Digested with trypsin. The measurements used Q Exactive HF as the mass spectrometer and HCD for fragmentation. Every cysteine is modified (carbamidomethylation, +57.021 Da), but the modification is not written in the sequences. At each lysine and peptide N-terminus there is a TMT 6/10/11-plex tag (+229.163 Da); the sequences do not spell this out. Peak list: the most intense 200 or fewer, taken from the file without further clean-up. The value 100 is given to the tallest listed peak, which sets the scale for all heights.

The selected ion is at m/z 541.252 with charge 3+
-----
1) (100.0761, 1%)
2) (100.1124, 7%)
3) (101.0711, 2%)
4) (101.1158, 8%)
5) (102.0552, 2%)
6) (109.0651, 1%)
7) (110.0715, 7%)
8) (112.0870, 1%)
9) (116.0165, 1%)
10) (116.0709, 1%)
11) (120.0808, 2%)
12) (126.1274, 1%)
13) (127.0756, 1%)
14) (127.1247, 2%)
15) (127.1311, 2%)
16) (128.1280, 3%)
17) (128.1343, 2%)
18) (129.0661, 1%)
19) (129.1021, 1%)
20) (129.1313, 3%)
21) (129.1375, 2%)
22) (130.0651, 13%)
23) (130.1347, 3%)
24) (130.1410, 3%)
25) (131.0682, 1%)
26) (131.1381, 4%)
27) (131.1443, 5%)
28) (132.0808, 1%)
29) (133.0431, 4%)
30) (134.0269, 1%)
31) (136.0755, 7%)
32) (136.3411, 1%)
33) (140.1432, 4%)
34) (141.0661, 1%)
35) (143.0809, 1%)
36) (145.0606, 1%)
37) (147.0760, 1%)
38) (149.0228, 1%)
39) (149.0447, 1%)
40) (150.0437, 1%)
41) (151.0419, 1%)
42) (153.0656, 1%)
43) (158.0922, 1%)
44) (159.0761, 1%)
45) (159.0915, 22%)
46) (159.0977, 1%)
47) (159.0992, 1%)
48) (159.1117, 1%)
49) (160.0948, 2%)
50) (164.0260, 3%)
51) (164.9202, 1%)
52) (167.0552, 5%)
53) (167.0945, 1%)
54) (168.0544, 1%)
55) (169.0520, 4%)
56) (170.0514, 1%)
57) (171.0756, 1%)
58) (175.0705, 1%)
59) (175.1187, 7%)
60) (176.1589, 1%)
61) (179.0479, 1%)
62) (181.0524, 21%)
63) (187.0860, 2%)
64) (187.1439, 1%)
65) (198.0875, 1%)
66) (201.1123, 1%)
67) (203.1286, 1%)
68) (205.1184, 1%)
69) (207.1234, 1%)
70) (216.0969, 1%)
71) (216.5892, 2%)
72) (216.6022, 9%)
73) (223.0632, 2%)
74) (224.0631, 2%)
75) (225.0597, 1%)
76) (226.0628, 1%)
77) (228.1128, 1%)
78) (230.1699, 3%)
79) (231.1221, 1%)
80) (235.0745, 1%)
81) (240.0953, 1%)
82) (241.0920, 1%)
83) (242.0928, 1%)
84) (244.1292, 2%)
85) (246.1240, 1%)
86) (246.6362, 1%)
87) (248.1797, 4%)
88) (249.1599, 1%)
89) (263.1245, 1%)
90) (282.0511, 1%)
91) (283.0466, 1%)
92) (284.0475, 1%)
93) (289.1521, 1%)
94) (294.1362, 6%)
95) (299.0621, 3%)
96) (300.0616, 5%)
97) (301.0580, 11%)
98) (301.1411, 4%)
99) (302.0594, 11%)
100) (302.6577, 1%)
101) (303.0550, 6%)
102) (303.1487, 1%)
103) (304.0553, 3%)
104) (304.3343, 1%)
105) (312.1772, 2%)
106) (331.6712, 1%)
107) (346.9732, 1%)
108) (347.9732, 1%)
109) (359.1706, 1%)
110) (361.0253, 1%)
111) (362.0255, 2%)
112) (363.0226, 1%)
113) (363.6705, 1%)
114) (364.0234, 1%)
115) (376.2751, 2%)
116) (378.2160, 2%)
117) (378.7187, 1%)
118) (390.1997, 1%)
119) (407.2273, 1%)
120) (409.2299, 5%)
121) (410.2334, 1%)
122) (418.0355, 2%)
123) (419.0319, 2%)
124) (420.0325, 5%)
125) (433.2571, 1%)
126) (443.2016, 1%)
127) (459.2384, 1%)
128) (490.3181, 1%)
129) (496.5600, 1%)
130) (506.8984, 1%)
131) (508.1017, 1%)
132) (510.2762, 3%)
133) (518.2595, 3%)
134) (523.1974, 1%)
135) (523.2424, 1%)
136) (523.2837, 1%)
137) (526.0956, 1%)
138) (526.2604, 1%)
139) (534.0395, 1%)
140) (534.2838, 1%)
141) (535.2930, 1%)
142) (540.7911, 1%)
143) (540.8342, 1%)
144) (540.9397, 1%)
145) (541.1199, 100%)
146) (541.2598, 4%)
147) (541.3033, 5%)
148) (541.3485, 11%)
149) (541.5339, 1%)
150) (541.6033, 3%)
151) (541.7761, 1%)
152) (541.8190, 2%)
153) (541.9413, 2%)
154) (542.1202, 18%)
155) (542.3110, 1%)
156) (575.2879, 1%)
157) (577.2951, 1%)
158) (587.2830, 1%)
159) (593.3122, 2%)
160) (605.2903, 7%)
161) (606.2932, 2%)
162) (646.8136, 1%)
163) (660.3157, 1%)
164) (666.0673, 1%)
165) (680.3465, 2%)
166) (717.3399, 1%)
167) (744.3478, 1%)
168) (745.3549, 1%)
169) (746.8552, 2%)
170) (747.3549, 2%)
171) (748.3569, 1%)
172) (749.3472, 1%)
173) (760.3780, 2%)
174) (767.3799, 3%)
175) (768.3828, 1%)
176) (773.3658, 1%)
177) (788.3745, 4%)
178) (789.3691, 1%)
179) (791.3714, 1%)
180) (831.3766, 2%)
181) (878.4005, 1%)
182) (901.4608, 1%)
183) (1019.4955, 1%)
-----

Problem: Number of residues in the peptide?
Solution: Its length is 11 residues.

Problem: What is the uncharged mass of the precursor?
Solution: Result 1620.734 Da; calc: (m/z − 1.00728) × 3.

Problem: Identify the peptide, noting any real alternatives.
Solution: CQSWSSM[Oxidation]TPHR (99%)

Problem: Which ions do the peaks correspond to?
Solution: 175.1187: y1 +R, 312.1772: y2 +H, 409.2299: y3 +P, 205.1184: y3 2+, 510.2762: y4 +T, 744.3478: y6 +SM[Oxidation], 831.3766: y7 +S, 390.1997: b1 +C, 518.2595: b2 +Q, 605.2903: b3 +S, 791.3714: b4 +W, 878.4005: b5 +S, 158.0922: y1-NH3, 246.6362: y4-H2O 2+, 593.3122: y5-CH4SO, 680.3465: y6-CH4SO, 363.6705: y6-H2O 2+, 767.3799: y7-CH4SO, 587.2830: b3-H2O, 773.3658: b4-H2O, 577.2951: a3, 101.0711: Imm-Q, 110.0715: Imm-H, 112.0870: Imm-R-NH3, 133.0431: Imm-C(cam), 159.0915: Imm-W, 230.1699: whole tag, 126.1274: tag reporter, 127.1247: tag reporter, 127.1311: tag reporter, 128.1280: tag reporter, 128.1343: tag reporter, 129.1313: tag reporter, 129.1375: tag reporter, 130.1347: tag reporter, 130.1410: tag reporter, 131.1381: tag reporter, 131.1443: tag reporter, 159.0977: y1-NH3 iso1, 410.2334: y3 iso1, 606.2932: b3 iso1, 745.3549: y6 iso1, 768.3828: y7-CH4SO iso1